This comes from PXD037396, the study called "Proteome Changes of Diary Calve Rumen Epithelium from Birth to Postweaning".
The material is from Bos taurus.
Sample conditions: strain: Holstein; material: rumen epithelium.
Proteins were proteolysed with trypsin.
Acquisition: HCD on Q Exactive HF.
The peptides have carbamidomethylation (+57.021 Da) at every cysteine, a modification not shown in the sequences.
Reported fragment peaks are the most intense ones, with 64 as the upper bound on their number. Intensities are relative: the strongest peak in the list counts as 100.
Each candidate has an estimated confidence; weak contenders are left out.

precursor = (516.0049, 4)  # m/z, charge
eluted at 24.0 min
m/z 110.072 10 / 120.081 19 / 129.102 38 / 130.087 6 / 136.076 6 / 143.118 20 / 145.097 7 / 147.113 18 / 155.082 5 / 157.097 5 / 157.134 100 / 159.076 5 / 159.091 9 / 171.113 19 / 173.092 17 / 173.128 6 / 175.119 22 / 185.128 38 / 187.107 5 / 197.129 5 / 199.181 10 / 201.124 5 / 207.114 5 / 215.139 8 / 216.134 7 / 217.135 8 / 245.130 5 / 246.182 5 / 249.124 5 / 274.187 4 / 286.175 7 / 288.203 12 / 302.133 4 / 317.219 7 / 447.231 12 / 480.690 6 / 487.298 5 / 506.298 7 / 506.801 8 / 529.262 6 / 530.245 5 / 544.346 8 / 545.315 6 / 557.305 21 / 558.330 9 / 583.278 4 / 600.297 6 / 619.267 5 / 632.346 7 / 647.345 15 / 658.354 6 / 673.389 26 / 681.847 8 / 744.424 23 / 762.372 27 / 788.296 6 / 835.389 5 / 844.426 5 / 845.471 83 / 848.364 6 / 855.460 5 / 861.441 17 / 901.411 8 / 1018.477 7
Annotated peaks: y1 +K = 147.11, y4 +HMD = 530.25, y7 +LEE = 901.41, b2 +SK = 216.13, y1-18 = 129.10, y1-17 = 130.09, immonium H = 110.07, immonium F = 120.08
Potential peptides:
1) SKTDQDKPFILEEHMDK, fairly confident
Modifications: none
Calculated mass: 2059.9885 Da
Precursor error: +1.0 ppm
Share of listed intensity explained: 14%
Organism: Bos taurus
Measured neutral mass: 2059.990 Da
Residues the ladder does not order: S1-K2, T3-I10, L11-E13, H14-D16